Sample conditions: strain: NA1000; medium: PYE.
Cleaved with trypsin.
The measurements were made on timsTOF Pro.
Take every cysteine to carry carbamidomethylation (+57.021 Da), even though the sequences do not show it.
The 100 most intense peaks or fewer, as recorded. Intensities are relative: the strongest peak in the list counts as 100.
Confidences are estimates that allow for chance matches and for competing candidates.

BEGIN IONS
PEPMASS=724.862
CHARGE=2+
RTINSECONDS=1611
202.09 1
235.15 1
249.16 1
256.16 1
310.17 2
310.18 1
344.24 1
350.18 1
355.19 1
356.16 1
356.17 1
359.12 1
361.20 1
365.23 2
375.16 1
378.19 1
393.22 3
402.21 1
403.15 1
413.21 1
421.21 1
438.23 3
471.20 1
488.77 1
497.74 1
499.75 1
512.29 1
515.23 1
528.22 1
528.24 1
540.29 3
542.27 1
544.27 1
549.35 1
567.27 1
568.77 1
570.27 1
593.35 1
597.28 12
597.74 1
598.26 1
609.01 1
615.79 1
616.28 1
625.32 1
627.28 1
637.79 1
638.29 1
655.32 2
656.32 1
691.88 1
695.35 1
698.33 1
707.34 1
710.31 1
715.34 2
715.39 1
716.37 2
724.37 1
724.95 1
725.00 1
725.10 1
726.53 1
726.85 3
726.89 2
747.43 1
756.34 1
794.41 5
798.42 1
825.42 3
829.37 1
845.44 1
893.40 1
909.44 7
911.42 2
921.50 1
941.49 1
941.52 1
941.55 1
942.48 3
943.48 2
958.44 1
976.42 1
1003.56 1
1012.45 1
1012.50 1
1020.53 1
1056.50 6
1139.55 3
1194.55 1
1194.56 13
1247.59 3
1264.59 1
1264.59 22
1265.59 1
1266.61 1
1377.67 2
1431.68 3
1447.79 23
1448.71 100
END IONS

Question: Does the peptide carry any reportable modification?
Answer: No.

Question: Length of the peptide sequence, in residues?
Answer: 13 residues.

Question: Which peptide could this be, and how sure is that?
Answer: AIAHFDGIGEQYK 0.99

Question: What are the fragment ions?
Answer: 310.17 y2, 438.23 y3, 567.27 y4, 794.41 y7, 909.44 y8, 1056.50 y9, 597.28 y10++, 1264.59 y11, 1377.67 y12, 256.16 b3, 393.22 b4, 540.29 b5, 655.32 b6, 825.42 b8, 413.21 b8++, 1139.55 b11, 570.27 b11++, 421.21 y3-NH3, 1247.59 y11-NH3, 365.23 a4, 512.29 a5, 1448.71 parent, 356.17 AHF internal, 471.20 AHFD internal, 656.32 b6 isotope, 1265.59 y11 isotope

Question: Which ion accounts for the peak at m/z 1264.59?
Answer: mz=1264.59; ion=y11; description=the last 11 residues (AHFDGIGEQYK), charge 1+

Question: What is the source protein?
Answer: Threonine--tRNA ligase (thrS, B8GZS7), residues 149 to 161.

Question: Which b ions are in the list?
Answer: b3, b4, b5, b6, b8 and b11.